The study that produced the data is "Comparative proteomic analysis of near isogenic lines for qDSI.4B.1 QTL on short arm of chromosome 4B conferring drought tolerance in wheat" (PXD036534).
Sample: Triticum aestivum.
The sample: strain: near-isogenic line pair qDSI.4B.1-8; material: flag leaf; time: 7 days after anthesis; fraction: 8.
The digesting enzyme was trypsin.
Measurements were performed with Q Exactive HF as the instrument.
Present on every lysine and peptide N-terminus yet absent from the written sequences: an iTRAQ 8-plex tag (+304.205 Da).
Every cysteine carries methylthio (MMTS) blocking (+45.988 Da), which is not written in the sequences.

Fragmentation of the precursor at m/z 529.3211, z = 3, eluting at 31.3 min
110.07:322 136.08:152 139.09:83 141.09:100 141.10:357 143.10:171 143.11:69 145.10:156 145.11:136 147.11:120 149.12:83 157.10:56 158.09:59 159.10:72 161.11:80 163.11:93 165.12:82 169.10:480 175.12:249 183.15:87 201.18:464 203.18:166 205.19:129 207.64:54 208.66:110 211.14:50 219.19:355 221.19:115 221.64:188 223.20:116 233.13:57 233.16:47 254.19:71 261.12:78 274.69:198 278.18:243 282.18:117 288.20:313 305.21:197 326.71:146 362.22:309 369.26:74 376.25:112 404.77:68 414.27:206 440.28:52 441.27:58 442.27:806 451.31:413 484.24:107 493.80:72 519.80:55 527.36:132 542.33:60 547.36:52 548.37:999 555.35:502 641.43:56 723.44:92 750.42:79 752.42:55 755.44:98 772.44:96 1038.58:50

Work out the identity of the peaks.
451.31 y1 | 548.37 y2 | 274.69 y2²⁺ | 750.42 y4 | 442.27 b1 | 221.64 b1²⁺ | 555.35 b2 | 278.18 b2²⁺ | 326.71 b3²⁺ | 723.44 b4 | 362.22 b4²⁺ | 1038.58 b7 | 519.80 b7²⁺ | 414.27 a1 | 527.36 a2 | 141.10 int. PA-CO | 169.10 int. PA | 183.15 int. LP-CO | 211.14 int. LP | 282.18 int. LPA | 484.24 int. PAISD | 110.07 imm H | 305.21 intact tag

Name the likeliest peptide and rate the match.
HLPAISDPK
Estimated confidence: 99%

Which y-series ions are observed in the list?
y1, y2 and y4.